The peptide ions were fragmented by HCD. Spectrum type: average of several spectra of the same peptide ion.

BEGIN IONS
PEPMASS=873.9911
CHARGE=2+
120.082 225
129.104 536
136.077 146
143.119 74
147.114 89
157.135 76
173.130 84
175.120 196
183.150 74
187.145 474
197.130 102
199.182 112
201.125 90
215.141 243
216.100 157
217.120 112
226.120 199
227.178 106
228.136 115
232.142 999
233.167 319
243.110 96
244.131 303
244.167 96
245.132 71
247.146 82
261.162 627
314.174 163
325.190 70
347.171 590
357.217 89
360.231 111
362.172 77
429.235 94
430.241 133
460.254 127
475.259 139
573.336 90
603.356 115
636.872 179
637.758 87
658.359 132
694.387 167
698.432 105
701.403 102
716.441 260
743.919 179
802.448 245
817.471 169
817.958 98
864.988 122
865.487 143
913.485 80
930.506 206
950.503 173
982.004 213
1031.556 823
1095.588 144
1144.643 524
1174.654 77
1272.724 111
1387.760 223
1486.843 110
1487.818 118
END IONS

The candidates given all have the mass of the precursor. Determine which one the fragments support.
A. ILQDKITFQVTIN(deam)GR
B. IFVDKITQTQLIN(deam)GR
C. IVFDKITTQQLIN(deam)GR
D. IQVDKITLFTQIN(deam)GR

Pick B, IFVDKITQTQLIN(deam)GR. Matched b and y ion counts: 6 for A, 22 for B, 19 for C and 6 for D.

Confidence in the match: 0.99
Fragment ions: immonium F 120.082, y1 175.120, internal-IT-CO 187.145, internal-IT-H2O 197.130, internal-LI-CO 199.182, internal-IT 215.141, internal-LI 227.178, y2 232.142, a2 233.167, internal-DK 244.131, internal-DK isotope 245.132, internal-FV 247.146, b2 261.162, y3 347.171, internal-DKI 357.217, b3 360.231, internal-FVD 362.172, y4 460.254, b4 475.259, y5 573.336, b5 603.356, y11²⁺ 636.872, y12²⁺ 694.387, b6-H2O 698.432, y6 701.403, b6 716.441, y13²⁺ 743.919, y7 802.448, precursor-H2O²⁺ 864.988, precursor-NH3²⁺ 865.487, y8-NH3 913.485, y8 930.506, y9 1031.556, y10 1144.643, b10 1174.654, y11 1272.724, y12 1387.760, y13 1486.843